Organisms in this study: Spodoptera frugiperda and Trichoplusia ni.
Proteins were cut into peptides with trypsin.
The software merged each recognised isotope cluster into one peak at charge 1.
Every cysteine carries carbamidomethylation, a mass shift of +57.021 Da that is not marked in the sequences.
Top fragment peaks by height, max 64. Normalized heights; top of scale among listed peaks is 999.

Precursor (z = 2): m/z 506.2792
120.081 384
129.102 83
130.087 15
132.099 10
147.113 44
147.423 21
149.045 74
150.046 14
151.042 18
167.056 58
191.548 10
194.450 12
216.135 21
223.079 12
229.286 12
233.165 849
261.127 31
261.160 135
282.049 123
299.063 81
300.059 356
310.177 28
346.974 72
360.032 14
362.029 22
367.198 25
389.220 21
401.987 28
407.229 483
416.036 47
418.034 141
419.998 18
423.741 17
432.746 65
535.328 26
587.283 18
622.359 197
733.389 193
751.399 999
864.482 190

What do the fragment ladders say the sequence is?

Precursor at m/z 506.2792 and 2+, hence neutral mass 1010.544 Da.

Here is the y series, read from the C-terminus and starting from water plus a proton (19.018):
y1 147.113: +128.095 = K
y2 310.177: +163.064 = Y
y3 407.229: +97.052 = P
y4 535.328: +128.099 = K
y5 622.359: +87.031 = S
y6 751.399: +129.040 = E
y7 864.482: +113.083 = L/I
Intact peptide (MH+) less the final y ion: 147.07 = F

matched_peptide = FIESKPYK; calculated_mass = 1010.544 Da. These steps cannot tell L from I.

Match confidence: firm, 99%
Peak labels:
120.081	F immonium
129.102	y1-H2O
130.087	y1-NH3
147.113	y1
216.135	int. SK
233.165	a2
261.160	b2
310.177	y2
367.198	y6-H2O(2+)
389.220	y3-H2O
407.229	y3
423.741	y7-H2O(2+)
432.746	y7(2+)
535.328	y4
622.359	y5
733.389	y6-H2O
751.399	y6
864.482	y7